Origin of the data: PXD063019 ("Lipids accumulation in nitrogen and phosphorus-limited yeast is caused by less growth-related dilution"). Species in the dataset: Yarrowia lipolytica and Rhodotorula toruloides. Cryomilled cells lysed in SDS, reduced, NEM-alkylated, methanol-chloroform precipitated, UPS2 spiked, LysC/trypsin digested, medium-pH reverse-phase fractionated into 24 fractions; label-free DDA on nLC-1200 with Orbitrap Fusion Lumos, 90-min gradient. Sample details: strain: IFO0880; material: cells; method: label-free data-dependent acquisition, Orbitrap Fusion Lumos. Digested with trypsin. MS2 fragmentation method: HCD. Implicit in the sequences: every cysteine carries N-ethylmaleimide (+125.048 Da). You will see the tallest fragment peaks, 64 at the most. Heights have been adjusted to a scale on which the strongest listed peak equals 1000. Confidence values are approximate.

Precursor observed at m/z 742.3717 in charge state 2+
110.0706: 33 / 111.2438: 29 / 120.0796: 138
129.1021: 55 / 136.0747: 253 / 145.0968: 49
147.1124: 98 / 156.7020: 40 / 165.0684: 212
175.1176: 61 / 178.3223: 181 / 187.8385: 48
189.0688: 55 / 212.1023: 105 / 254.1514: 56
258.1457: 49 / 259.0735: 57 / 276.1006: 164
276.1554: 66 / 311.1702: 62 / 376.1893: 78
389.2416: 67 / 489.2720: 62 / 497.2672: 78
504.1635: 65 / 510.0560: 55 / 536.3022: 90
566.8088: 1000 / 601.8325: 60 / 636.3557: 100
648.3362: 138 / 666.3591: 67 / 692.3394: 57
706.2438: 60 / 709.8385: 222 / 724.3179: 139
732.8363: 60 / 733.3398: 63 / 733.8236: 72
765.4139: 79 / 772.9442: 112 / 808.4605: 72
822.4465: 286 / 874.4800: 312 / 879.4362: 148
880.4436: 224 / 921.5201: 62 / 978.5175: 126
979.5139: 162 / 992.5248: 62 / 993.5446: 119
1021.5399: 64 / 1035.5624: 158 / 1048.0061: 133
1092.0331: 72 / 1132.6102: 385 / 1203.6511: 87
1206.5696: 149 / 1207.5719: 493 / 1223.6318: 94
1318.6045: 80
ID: MGYPGGVSVFSINR (prob. 99%)
PTMs: none
Elemental formula: C66H102N18O19S
Calculated mass: 1482.7289 Da
Precursor error: -0.1 ppm
Intensity explained: 38%
Identified fragments:
imm(F)	120.0796
imm(Y)	136.0747
y1	175.1176
b2	189.0688
internal PGG	212.1023
internal PGGV	311.1702
y4	489.2720
y11^2+	566.8088
y5	636.3557
y12^2+	648.3362
y7	822.4465
y8	921.5201
y9	978.5175
y10	1035.5624
y11	1132.6102